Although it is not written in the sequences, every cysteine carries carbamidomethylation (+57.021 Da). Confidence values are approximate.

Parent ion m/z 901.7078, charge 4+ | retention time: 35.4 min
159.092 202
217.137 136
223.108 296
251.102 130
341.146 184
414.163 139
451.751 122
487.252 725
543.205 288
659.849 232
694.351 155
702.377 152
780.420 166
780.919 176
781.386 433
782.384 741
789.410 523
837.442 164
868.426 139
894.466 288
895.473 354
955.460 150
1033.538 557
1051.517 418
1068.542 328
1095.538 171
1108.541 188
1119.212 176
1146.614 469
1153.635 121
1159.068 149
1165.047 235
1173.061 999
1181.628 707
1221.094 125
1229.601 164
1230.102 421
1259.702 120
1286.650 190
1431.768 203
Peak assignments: no assignments
Top hit: unidentified
Observed mass: 3602.802 Da

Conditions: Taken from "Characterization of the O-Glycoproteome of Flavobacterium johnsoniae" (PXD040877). This sample is of Flavobacterium johnsoniae UW101 origin. Recorded for this sample: strain: UW101; extract: SDS-PAGE gel bands, trypsin digest. For digestion, trypsin was used. Data acquired on Orbitrap Fusion Lumos.